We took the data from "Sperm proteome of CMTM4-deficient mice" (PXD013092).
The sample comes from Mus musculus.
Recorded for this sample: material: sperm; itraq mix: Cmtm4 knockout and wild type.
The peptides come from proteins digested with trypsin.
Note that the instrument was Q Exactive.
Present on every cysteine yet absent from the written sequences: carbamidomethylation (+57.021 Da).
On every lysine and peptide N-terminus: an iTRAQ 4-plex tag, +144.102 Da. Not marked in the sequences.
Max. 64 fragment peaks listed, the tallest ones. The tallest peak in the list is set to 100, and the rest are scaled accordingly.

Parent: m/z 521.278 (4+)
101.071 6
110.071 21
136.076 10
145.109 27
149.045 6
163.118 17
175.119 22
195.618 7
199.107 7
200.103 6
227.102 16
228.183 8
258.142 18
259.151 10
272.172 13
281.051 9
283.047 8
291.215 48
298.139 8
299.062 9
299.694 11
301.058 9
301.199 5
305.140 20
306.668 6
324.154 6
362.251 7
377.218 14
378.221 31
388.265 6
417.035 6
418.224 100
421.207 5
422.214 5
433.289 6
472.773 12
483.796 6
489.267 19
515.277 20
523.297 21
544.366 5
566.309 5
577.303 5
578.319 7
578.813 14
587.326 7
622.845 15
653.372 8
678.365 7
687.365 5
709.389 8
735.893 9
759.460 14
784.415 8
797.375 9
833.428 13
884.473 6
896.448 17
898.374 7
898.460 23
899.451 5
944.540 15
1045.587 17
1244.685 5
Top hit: CLPPPEAQTGQSQKPR
Probability: 0.99
Chemical formula: C83[13C]6H148N26[15N]2O27S; Calculated monoisotopic mass: 2081.0931 Da; Cleavages seen: 13 of 15; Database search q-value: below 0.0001; Protein: Heat shock protein beta-9 (Hspb9, Q9DAM3); Position in protein: 137-152; Protein's organism: Mus musculus; Precursor neutral mass: 2081.083 Da; Order not fixed by the main ion series: G10-Q11, S12-Q13
Fragment annotation: 101.071 imm(Q) | 145.109 tag ion | 175.119 y1 | 199.107 int PE-CO | 200.103 int AQ | 227.102 int PE | 272.172 y2 | 298.139 int PEA | 305.140 b1 | 324.154 int PPE | 418.224 b2 | 421.207 int PPPE | 472.773 y7^2 | 515.277 b3 | 523.297 y8^2 | 544.366 y3 | 578.319 y9-H2O^2 | 578.813 y9-NH3^2 | 587.326 y9^2 | 622.845 y10^2 | 678.365 y11-H2O^2 | 687.365 y11^2 | 709.389 b5 | 735.893 y12^2 | 759.460 y5 | 784.415 y13^2 | 944.540 y7 | 1045.587 y8 | 1244.685 y10